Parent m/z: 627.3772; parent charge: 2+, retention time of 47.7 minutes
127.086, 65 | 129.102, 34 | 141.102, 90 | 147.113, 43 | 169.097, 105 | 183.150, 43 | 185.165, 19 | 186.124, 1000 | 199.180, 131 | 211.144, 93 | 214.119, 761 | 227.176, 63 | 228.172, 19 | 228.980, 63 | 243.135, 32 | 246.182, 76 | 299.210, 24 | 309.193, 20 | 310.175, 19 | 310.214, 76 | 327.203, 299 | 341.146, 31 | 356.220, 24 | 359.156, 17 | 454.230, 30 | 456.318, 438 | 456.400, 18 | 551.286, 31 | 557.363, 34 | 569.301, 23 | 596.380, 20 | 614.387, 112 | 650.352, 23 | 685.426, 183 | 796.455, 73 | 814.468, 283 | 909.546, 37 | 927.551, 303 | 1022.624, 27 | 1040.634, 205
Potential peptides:
1. NVIIEAGTPLVK, 99%
PTMs: none
Error: +0.6 ppm
Matched intensity: 90%
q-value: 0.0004
Observed mass: 1252.740 Da
Order not fixed by the main ion series: N1-V2, P9-L10
Fragment ions: 147.113 = y1+ +K; 246.182 = y2+ +V; 456.318 = y4+ +PL; 557.363 = y5+ +T; 614.387 = y6+ +G; 685.426 = y7+ +A; 814.468 = y8+ +E; 927.551 = y9+ +I; 1040.634 = y10+ +I; 214.119 = b2+ +NV; 327.203 = b3+ +I; 129.102 = y1-H2O+; 228.172 = y2-H2O+; 596.380 = y6-H2O+; 796.455 = y8-H2O+; 909.546 = y9-H2O+; 1022.624 = y10-H2O+; 309.193 = b3-H2O+; 310.175 = b3-NH3+; 186.124 = a2+; 299.210 = a3+; 183.150 = int(PL-CO); 199.180 = int(II-CO); 211.144 = int(PL); 227.176 = int(II); 243.135 = int(IE); 310.214 = int(PLV); 356.220 = int(IIE); 359.156 = int(EAGT)

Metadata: Conditions of this sample: organism: Metallosphaera javensis; material: whole cells; treatment: none (host monoculture). Digestion enzyme: trypsin. Recorded with HCD fragmentation (instrument: Orbitrap Exploris 480).